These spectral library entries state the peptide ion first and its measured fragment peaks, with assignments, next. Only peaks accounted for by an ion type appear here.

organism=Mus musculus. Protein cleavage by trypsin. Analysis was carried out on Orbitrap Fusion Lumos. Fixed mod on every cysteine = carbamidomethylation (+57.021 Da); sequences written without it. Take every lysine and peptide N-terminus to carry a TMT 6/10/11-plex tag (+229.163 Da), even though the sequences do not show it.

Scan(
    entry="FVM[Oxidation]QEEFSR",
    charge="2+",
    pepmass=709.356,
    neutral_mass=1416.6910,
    mz_array=[120.08, 158.09, 175.12, 230.17, 245.12, 349.24, 377.24, 409.22, 448.31, 476.31, 538.26, 677.35, 687.40, 778.34, 816.45, 878.40, 945.49, 977.47],
    intensity_array=[104, 66, 160, 1000, 39, 142, 125, 58, 135, 76, 46, 180, 44, 38, 51, 53, 50, 40],
    assignment=["immonium F", "y1-NH3", "y1", "intact tag", "y2-NH3", "a1", "b1", "y3", "a2", "b2", "y4", "parent-CH4SO^2+", "b4-CH4SO", "y6-NH3", "b5-CH4SO", "y7-CH4SO", "b6-CH4SO", "y8-CH4SO"]
)
Probability: 99%

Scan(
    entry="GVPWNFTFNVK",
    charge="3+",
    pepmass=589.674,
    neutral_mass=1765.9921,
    mz_array=[120.08, 159.09, 221.13, 230.17, 231.11, 234.12, 249.12, 256.15, 262.12, 284.14, 287.19, 358.27, 376.28, 386.26, 398.18, 475.35, 483.31, 572.36, 641.40, 669.39, 719.43, 736.46, 755.44, 783.44, 837.51],
    intensity_array=[901, 197, 104, 490, 35, 37, 33, 129, 54, 145, 158, 308, 687, 1000, 90, 226, 55, 72, 107, 236, 40, 158, 64, 315, 78],
    assignment=["immonium F", "immonium W", "internal FT-CO", "intact tag", "internal FT-H2O", "internal NF-CO", "internal FT", "internal PW-CO", "internal NF", "internal PW", "b1", "a2", "y1", "b2", "internal PWN", "y2", "b3", "y3-NH3", "a4", "b4", "y4-NH3", "y4", "a5", "b5", "y5"]
)
Probability: 99%

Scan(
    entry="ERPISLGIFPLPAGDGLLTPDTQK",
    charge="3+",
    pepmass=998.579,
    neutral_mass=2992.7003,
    mz_array=[120.08, 169.10, 171.11, 230.17, 341.15, 376.28, 398.17, 400.23, 491.80, 504.34, 511.25, 548.34, 605.38, 621.87, 670.40, 720.41, 726.94, 795.46, 817.46, 918.51, 965.56, 982.59, 1031.60, 1067.68, 1095.67, 1214.74, 1225.72, 1242.74, 1424.88, 1452.88],
    intensity_array=[332, 155, 116, 816, 197, 907, 156, 213, 660, 217, 134, 608, 708, 532, 190, 166, 385, 296, 951, 252, 256, 386, 213, 477, 214, 752, 171, 349, 1000, 240],
    assignment=["immonium F", "internal PA", "internal LG", "intact tag", "internal PAGD", "y1", "internal PAGDG", "y5-H2O^2+", "b7^2+", "y2", "internal PAGDGL", "b8^2+", "y3", "b9^2+", "b10^2+", "y4", "b11^2+", "b5-NH3", "y5", "y6", "b7-NH3", "b7", "y7", "a8", "b8", "a9", "b9-NH3", "b9", "a11", "b11"]
)
Probability: 99%

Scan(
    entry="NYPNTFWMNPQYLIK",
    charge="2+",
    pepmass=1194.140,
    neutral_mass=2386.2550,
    mz_array=[159.09, 226.12, 230.17, 316.22, 344.21, 376.28, 389.18, 479.28, 489.36, 502.27, 507.28, 602.44, 718.38, 765.51, 819.42, 938.50, 966.49, 990.62],
    intensity_array=[153, 229, 1000, 237, 771, 586, 178, 474, 227, 171, 382, 359, 168, 130, 235, 155, 226, 309],
    assignment=["immonium W", "internal PQ", "intact tag", "a1", "b1", "y1", "internal PQY", "a2", "y2", "internal PQYL", "b2", "y3", "b4", "y4", "b5", "a6", "b6", "y6"]
)
Probability: 99%